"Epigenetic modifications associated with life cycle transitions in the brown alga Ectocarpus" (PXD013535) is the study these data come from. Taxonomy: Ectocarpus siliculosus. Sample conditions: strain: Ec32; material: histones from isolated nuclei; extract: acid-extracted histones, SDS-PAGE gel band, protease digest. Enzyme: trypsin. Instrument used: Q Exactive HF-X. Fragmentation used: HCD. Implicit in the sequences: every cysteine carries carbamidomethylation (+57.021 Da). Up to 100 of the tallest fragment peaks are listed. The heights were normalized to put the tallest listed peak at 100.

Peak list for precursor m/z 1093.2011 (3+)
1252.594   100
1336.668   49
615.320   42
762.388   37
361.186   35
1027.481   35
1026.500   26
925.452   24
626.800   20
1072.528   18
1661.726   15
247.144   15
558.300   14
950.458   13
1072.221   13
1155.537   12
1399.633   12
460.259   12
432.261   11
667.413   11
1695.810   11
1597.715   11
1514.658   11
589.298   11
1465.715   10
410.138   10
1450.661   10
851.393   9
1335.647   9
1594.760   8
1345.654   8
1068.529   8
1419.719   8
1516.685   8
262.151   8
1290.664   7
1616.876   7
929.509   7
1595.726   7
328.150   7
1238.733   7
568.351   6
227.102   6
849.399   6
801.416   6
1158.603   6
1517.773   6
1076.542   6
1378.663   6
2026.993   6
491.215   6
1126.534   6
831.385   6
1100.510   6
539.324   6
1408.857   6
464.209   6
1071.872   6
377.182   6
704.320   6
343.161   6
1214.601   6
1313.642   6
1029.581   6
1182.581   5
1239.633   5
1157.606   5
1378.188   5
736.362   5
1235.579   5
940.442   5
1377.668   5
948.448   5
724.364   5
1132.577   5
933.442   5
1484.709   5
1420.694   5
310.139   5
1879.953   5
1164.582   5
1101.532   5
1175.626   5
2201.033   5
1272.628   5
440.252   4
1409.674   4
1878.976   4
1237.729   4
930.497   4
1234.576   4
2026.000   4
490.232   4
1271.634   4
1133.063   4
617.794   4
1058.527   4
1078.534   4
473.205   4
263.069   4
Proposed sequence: FVNVEFDVKPGATLVFDM(+15.99)PETYFGPNTAR
Probability: 0.99
Modified residues: oxidation on M18
Error: +0.4 ppm
Intensity explained: 55%
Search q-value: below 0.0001
Protein match: Uncharacterized protein (Esi_0124_0071, D7FIV8)
Location: 46-74
Organism: Ectocarpus siliculosus
Stretches of unproven order: F1-V2, K9-V15, P25-R29
Peak annotations: {"internal-PE": 227.102, "b2": 247.144, "internal-DM(+15.99)": 263.069, "internal-PET-H2O": 310.139, "internal-PET": 328.150, "internal-NVE": 343.161, "b3": 361.186, "internal-FDM(+15.99)": 410.138, "a4": 432.261, "internal-DVKP": 440.252, "b4": 460.259, "internal-NVEF": 490.232, "internal-VEFD": 491.215, "y5": 558.300, "b5": 589.298, "y6": 615.320, "y11-H2O²⁺": 617.794, "y11²⁺": 626.800, "b6": 736.362, "y7": 762.388, "b7": 851.393, "y8": 925.452, "b8-NH3": 933.442, "b8": 950.458, "y9": 1026.500, "prec-CH4SO³⁺": 1071.872, "y10": 1155.537, "b10-H2O": 1157.606, "b10-H2O 13C": 1158.603, "y11-H2O": 1234.576, "y11-NH3": 1235.579, "y11": 1252.594, "y25-CH4SO²⁺": 1377.668, "y12": 1399.633, "y25²⁺": 1409.674, "y13-CH4SO": 1450.661, "y13": 1514.658, "b15": 1616.876, "y14": 1661.726, "b17": 1878.976, "b18": 2026.000, "b18 13C": 2026.993}